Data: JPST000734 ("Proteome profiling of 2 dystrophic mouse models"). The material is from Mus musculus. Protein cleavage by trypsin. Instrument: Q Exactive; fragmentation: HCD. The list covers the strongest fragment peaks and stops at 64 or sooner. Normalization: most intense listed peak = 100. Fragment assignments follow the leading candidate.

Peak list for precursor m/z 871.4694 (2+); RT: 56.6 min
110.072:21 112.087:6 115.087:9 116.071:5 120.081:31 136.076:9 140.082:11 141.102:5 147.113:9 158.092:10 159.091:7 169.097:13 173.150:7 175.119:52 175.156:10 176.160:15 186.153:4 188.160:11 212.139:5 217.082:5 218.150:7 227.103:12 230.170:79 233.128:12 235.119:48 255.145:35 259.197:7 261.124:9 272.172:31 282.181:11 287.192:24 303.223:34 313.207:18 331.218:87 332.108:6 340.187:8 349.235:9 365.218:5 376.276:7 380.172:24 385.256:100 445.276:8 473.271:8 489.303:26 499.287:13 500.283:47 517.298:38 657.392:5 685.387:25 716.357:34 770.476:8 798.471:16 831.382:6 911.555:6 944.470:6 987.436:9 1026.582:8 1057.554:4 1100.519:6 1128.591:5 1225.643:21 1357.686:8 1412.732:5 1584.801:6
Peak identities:
112.087  immonium R-NH3
141.102  internal-PA-CO
158.092  y1-NH3
159.091  immonium W
169.097  internal-PA
175.119  y1
217.082  internal-DT
230.170  cleaved tag
255.145  y2-NH3
272.172  y2
282.181  internal-PAI
303.223  a1
331.218  b1
332.108  internal-DTD
385.256  y3
489.303  a2
499.287  b2-H2O
500.283  y4
517.298  b2
657.392  a4
685.387  b4
716.357  y6
770.476  a5
798.471  b5
831.382  y7
911.555  b6
944.470  y8
1026.582  b7
1057.554  y9
1128.591  y10
1225.643  y11
1357.686  b10
Rank 1: (tmt)-TWPAIIDTDDLPR
Confidence in the match: 0.99
Elemental formula: C76[13C]4H125N18[15N]O24 | Precursor mass error: -0.4 ppm | Cleavages seen: 11 of 12 | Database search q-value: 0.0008 | Species: Mus musculus | Observed mass: 1740.924 Da